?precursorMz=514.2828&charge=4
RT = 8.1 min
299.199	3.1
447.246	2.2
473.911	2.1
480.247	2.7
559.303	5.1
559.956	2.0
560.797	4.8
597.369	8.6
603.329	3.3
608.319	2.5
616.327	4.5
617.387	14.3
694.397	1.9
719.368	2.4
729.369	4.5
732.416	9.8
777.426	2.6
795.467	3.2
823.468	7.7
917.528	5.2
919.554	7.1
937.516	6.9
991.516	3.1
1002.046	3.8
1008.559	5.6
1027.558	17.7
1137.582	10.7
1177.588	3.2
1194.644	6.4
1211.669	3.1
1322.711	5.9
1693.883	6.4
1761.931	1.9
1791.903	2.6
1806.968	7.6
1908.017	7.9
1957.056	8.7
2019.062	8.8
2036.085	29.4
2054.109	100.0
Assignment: PKRKSPENAEGKDGAKLTK (secure)
Formula: C87H152N28O29; Calculated mass: 2053.1280 Da; Error: -12.6 ppm; Share of listed intensity explained: 78%; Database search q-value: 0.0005; Protein's organism: Rattus norvegicus; Measured neutral mass: 2053.102 Da
Fragment assignments: b5(2+) 299.199, y11(2+) 559.303, b10-NH3(2+) 560.797, b5 597.369, y12(2+) 616.327, y6 617.387, b13(2+) 719.368, y14(2+) 729.369, y7 732.416, a7 795.467, b7 823.468, y9 917.528, b8 937.516, b9-NH3 991.516, b9 1008.559, prec(2+) 1027.558, b10 1137.582, b11-NH3 1177.588, b11 1194.644, b12 1322.711, b16 1693.883, b17 1806.968, b18 1908.017, y18 1957.056, prec 2054.109

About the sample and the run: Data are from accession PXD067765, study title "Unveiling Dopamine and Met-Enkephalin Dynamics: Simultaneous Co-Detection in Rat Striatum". Material from Rattus norvegicus was analysed. Experimental condition: material: striatal slice releasate; extract: C18 microbead capture. Digestion enzyme: none used. The peptides were measured on timsTOF Pro 2.